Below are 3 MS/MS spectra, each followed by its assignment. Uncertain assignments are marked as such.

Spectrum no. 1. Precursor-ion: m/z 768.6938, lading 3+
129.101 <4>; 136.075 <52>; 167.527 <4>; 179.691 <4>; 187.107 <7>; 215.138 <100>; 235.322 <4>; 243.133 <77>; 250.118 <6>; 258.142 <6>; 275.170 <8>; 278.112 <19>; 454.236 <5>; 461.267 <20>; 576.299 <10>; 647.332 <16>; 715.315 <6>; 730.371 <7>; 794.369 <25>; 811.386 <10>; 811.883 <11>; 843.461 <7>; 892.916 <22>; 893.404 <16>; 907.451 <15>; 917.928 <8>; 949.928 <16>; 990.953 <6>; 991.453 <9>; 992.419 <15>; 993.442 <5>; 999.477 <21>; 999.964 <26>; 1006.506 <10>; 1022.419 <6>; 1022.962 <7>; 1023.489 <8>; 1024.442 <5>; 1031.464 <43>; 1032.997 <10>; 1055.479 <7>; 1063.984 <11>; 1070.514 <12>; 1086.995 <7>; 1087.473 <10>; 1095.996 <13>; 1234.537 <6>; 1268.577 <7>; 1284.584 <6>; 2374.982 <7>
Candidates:
1) LEYNYNSHNVYIM(+15.99)ADK(+58.01)QK (confidence 75%)
Annotated peaks:
129.101 <4> "y1-H2O"; 136.075 <52> "Imm-Y"; 167.527 <4> "?"; 179.691 <4> "?"; 187.107 <7> "?"; 215.138 <100> "a2"; 235.322 <4> "?"; 243.133 <77> "b2"; 250.118 <6> "int YN-CO"; 258.142 <6> "y2-NH3"; 275.170 <8> "y2"; 278.112 <19> "int YN"; 454.236 <5> "y7++"; 461.267 <20> "y3"; 576.299 <10> "y4"; 647.332 <16> "y5"; 715.315 <6> "?"; 730.371 <7> "y6-CH4SO"; 794.369 <25> "y6"; 811.386 <10> "y13++"; 811.883 <11> "y13++ 13C"; 843.461 <7> "?"; 892.916 <22> "y14++"; 893.404 <16> "?"; 907.451 <15> "y7"; 917.928 <8> "?"; 949.928 <16> "y15++"; 990.953 <6> "?"; 991.453 <9> "?"; 992.419 <15> "?"; 993.442 <5> "?"; 999.477 <21> "?"; 999.964 <26> "?"; 1006.506 <10> "?"; 1022.419 <6> "?"; 1022.962 <7> "y16-NH3++"; 1023.489 <8> "?"; 1024.442 <5> "?"; 1031.464 <43> "y16++"; 1032.997 <10> "?"; 1055.479 <7> "?"; 1063.984 <11> "y17-CH4SO++"; 1070.514 <12> "y8"; 1086.995 <7> "y17-H2O++"; 1087.473 <10> "y17-NH3++"; 1095.996 <13> "y17++"; 1234.537 <6> "b10"; 1268.577 <7> "?"; 1284.584 <6> "?"; 2374.982 <7> "?"

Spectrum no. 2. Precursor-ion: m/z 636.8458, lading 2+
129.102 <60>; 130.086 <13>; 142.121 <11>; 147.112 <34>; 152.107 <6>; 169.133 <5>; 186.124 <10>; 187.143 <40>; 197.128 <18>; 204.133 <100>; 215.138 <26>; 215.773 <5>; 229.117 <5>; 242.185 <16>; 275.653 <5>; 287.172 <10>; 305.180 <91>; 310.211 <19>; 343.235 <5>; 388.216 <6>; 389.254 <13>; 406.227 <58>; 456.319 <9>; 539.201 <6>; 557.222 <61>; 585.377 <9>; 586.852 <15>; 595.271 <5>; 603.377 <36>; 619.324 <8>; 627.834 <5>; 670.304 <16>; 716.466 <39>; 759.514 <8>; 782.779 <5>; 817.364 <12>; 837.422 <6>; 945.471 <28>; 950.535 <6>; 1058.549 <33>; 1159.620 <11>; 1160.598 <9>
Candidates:
1) LTLKFIC(+47.98)TTGK (confidence 90%)
Annotated peaks:
129.102 <60> "y1-H2O"; 130.086 <13> "y1-NH3"; 142.121 <11> "?"; 147.112 <34> "y1"; 152.107 <6> "?"; 169.133 <5> "?"; 186.124 <10> "y2-H2O"; 187.143 <40> "a2"; 197.128 <18> "b2-H2O"; 204.133 <100> "y2"; 215.138 <26> "b2"; 215.773 <5> "?"; 229.117 <5> "?"; 242.185 <16> "int LK"; 275.653 <5> "?"; 287.172 <10> "y3-H2O"; 305.180 <91> "y3"; 310.211 <19> "b3-H2O"; 343.235 <5> "int TLK"; 388.216 <6> "y4-H2O"; 389.254 <13> "int LKF"; 406.227 <58> "y4"; 456.319 <9> "b4"; 539.201 <6> "?"; 557.222 <61> "y5"; 585.377 <9> "b5-H2O"; 586.852 <15> "?"; 595.271 <5> "?"; 603.377 <36> "b5"; 619.324 <8> "?"; 627.834 <5> "precursor-H2O++"; 670.304 <16> "y6"; 716.466 <39> "b6"; 759.514 <8> "?"; 782.779 <5> "?"; 817.364 <12> "y7"; 837.422 <6> "?"; 945.471 <28> "y8"; 950.535 <6> "?"; 1058.549 <33> "y9"; 1159.620 <11> "?"; 1160.598 <9> "?"

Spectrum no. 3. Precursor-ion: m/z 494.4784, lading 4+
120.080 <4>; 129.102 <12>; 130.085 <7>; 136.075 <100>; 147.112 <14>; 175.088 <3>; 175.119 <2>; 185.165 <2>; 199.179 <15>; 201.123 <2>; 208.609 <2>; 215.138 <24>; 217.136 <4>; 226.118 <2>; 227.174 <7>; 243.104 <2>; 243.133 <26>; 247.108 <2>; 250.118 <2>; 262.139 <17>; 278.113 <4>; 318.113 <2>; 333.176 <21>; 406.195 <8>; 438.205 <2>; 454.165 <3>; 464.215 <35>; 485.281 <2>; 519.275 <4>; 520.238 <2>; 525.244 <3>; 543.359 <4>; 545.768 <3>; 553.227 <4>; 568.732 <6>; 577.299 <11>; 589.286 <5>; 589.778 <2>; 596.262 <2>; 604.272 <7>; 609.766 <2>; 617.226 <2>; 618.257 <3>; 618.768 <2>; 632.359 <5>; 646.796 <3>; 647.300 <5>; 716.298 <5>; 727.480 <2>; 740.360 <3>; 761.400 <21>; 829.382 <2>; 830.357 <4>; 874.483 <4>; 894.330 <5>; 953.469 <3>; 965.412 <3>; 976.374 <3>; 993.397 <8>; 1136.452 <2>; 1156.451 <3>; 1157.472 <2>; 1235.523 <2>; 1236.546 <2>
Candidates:
1) LEYNYN(+0.98)SHNVYIMADK (confidence 95%)
Annotated peaks:
120.080 <4> "?"; 129.102 <12> "y1-H2O"; 130.085 <7> "y1-NH3"; 136.075 <100> "Imm-Y"; 147.112 <14> "y1"; 175.088 <3> "?"; 175.119 <2> "?"; 185.165 <2> "?"; 199.179 <15> "?"; 201.123 <2> "?"; 208.609 <2> "?"; 215.138 <24> "a2"; 217.136 <4> "?"; 226.118 <2> "?"; 227.174 <7> "?"; 243.104 <2> "?"; 243.133 <26> "b2"; 247.108 <2> "?"; 250.118 <2> "int YN-CO"; 262.139 <17> "y2"; 278.113 <4> "int YN"; 318.113 <2> "int MAD"; 333.176 <21> "y3"; 406.195 <8> "b3"; 438.205 <2> "int SHNV"; 454.165 <3> "int N(+0.98)SHN"; 464.215 <35> "y4"; 485.281 <2> "?"; 519.275 <4> "?"; 520.238 <2> "b4"; 525.244 <3> "?"; 543.359 <4> "?"; 545.768 <3> "y9++"; 553.227 <4> "?"; 568.732 <6> "b9++"; 577.299 <11> "y5"; 589.286 <5> "y10++"; 589.778 <2> "?"; 596.262 <2> "?"; 604.272 <7> "?"; 609.766 <2> "?"; 617.226 <2> "?"; 618.257 <3> "?"; 618.768 <2> "?"; 632.359 <5> "?"; 646.796 <3> "y11++"; 647.300 <5> "y11++ 13C"; 716.298 <5> "?"; 727.480 <2> "?"; 740.360 <3> "y6"; 761.400 <21> "?"; 829.382 <2> "?"; 830.357 <4> "?"; 874.483 <4> "?"; 894.330 <5> "?"; 953.469 <3> "y8"; 965.412 <3> "?"; 976.374 <3> "?"; 993.397 <8> "?"; 1136.452 <2> "b9"; 1156.451 <3> "?"; 1157.472 <2> "?"; 1235.523 <2> "b10"; 1236.546 <2> "?"

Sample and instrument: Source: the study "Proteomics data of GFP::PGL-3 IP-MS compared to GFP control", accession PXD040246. This one is from Caenorhabditis elegans. The sample: material: embryos; treatment: heat stress (26 °C); extract: GFP-Trap immunoprecipitation. Protease for the digest: trypsin. The fragmentation method was HCD, and the measurements were made on Orbitrap Exploris 480.